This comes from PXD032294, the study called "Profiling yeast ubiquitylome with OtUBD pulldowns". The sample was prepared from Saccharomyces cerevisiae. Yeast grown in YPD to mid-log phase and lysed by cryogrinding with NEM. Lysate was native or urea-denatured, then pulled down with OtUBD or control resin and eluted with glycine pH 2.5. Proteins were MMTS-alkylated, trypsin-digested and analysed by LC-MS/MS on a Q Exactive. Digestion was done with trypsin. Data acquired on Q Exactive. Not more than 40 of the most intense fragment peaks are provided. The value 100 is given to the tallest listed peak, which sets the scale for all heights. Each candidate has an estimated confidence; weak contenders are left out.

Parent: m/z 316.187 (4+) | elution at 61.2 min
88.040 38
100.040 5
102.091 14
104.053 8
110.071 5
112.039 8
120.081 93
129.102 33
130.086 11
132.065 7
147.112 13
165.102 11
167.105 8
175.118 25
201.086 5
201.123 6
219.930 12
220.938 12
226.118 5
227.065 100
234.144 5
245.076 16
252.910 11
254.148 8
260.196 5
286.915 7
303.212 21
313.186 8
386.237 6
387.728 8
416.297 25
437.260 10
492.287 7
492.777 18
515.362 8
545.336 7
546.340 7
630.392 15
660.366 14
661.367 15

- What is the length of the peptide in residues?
  Length: 10 residues.

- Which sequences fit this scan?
  * LFQDKDVLKR (prob. 0.99)

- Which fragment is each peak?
  y1 +R 175.12
y2 +K 303.21
y3 +L 416.30
y4 +V 515.36
y5 +D 630.39
y7^2 +DK 437.26
y8-H2O^2 492.29
y8-NH3^2 492.78
imm. D 88.04
imm. F 120.08

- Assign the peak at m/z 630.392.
  The peak at m/z 630.392 is the ion y5, which here means the last 5 residues (DVLKR), charge 1+.

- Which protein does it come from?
  NAD-dependent protein deacetylase HST2 (HST2, P53686), residues 102 to 111.

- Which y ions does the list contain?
  y1, y2, y3, y4, y5 and y7.